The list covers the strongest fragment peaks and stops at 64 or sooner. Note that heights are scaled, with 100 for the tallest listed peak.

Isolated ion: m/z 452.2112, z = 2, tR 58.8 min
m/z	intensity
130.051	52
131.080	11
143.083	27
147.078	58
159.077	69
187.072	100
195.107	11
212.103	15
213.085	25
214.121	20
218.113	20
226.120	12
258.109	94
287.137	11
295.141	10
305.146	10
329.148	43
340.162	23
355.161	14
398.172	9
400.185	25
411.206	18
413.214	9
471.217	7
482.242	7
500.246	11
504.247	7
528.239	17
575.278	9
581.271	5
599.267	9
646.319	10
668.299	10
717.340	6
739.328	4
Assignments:
187.072 b2
258.109 b3
159.077 a2
147.078 y1
130.051 y1-NH3
329.148 b4
400.185 b5
218.113 y2
528.239 b7
287.137 y3-H2O
500.246 a7
668.299 b9-H2O
305.146 y3
646.319 y8
575.278 y7
599.267 b8
471.217 b6
504.247 y6
717.340 y9
581.271 b8-H2O
739.328 b10-H2O
Assignment: DAAAAAGASAQ [99%]
Precursor mass error: -1.7 ppm | Explained intensity: 73% | Bond coverage: 9 of 10 | Source protein: Stress-induced protein KIN2 (KIN2, P31169) | Protein's organism: Arabidopsis thaliana | Observed mass: 902.408 Da | Cleavage: one end was not made by the enzyme | Order taken from the database: D1-A2

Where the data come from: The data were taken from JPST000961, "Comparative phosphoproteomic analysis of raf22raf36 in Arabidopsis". The sample is from Arabidopsis thaliana. Proteolysis: trypsin. The instrument used was TripleTOF 5600.